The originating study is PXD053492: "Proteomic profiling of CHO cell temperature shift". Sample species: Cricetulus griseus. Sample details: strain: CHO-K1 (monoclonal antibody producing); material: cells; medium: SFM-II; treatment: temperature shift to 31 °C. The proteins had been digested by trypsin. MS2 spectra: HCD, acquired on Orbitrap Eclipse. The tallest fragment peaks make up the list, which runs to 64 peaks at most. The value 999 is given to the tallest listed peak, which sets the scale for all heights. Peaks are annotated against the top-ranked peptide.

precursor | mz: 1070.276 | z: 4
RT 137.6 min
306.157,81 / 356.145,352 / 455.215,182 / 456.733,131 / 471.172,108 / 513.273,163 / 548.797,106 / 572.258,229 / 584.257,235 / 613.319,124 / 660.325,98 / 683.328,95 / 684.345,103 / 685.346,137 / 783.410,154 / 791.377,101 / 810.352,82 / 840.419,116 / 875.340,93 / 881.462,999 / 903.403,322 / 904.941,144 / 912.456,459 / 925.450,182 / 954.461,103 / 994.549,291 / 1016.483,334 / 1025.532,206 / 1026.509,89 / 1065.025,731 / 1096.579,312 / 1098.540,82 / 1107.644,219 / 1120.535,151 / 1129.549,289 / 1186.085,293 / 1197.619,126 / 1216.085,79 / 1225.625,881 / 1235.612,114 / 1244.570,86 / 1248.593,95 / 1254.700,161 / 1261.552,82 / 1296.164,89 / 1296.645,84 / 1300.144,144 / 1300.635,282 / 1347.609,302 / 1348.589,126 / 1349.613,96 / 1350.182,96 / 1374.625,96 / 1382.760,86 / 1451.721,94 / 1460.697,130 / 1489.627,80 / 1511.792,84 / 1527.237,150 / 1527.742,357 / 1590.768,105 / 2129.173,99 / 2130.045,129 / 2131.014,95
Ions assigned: 306.157 = y(2) +MR | 572.258 = y(4) +HE | 685.346 = y(5) +I | 881.462 = y(7) +PV | 994.549 = y(8) +L | 1107.644 = y(9) +L | 1254.700 = y(10) +F | 1382.760 = y(11) +Q | 1511.792 = y(12) +E | 1016.483 = y(16) 2+ | 1065.025 = y(17) 2+ +P | 1129.549 = y(18) 2+ +E | 1186.085 = y(19) 2+ +L | 1235.612 = y(20) 2+ +V | 1300.144 = y(21) 2+ +E | 1527.237 = y(25) 2+ | 613.319 = b(5) | 684.345 = b(6) +A | 783.410 = b(7) +V | 912.456 = b(8) +E | 456.733 = b(8) 2+ | 1025.532 = b(9) +L | 513.273 = b(9) 2+ | 1096.579 = b(10) +A | 548.797 = b(10) 2+ | 1225.625 = b(11) +E | 1451.721 = b(13) +PE | 840.419 = b(15) 2+ +EV | 904.941 = b(16) 2+ +E | 954.461 = b(17) 2+ +V | 1120.535 = y(18)-H2O 2+ | 1244.570 = b(22)-NH3 2+ | 356.145 = internal EPE | 455.215 = internal PEEV | 471.172 = internal PEED | 584.257 = internal PEEVE | 683.328 = internal PEEVEV | 1300.635 = y(21) 2+ isotope | 1527.742 = y(25) 2+ isotope
Sequence: MRPLDAVELAEPEEVEVLEPEEDFEQFLLPVIHEMR
Match probability: 99%
Could also be: none
Modifications: none | Formula: C191H297N45O62S2 | Theoretical neutral mass: 4277.0912 Da | Intensity explained: 76% | Cleavages seen: 23 of 35 | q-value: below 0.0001 | From protein: MORF4 family-associated protein 1 (Mrfap1, G3GWD2) | Location: 1-36 | Species: Cricetulus griseus | Residues whose order the peaks leave open: M1-D5, P12-E13, E14-V15, E21-F24, P30-V31, H33-E34, M35-R36